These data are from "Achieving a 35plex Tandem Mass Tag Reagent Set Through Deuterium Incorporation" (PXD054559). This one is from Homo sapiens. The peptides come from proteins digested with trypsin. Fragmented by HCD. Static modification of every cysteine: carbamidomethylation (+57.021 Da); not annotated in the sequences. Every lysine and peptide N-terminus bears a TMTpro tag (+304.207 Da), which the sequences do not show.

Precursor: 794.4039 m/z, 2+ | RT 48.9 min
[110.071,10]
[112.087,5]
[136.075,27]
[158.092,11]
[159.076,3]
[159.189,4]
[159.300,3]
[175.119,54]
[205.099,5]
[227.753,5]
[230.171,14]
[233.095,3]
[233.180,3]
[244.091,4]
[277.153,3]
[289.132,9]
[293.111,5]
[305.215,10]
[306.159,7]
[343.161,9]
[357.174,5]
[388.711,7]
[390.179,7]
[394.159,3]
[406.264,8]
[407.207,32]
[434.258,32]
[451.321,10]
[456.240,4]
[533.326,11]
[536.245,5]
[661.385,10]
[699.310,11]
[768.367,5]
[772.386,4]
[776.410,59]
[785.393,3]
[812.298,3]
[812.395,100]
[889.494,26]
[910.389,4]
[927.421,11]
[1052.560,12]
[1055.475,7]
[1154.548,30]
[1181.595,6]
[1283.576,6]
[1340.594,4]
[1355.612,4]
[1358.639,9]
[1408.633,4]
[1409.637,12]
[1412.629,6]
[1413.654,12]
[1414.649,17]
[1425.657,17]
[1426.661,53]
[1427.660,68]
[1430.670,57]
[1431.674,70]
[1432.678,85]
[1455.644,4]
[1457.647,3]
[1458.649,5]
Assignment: EVQDLYETMR, probability 99%
Modifications: only the fixed ones
Calculated mass: 1586.7935 Da
Matched intensity: 51%
From protein: Transcriptional adapter 2-alpha (TADA2A, O75478)
Residues: 246-255
Taxon: Homo sapiens
Precursor neutral mass: 1586.793 Da
Ion assignments: 112.087 (imm. R-17), 136.075 (imm. Y), 158.092 (y1-17), 175.119 (y1), 205.099 (int(TM-28)), 233.095 (int(TM)), 244.091 (int(QD)), 277.153 (int(LY)), 289.132 (y2-17), 293.111 (int(YE)), 305.215 (tag ion), 306.159 (y2), 343.161 (int(VQD)), 357.174 (int(QDL)), 390.179 (y3-17), 394.159 (int(YET)), 406.264 (a1), 407.207 (y3), 434.258 (b1), 533.326 (b2), 536.245 (y4), 661.385 (b3), 699.310 (y5), 776.410 (b4), 785.393 (parent-18^2), 812.395 (y6), 889.494 (b5), 910.389 (y7-17), 927.421 (y7), 1052.560 (b6), 1055.475 (y8), 1154.548 (y9), 1181.595 (b7)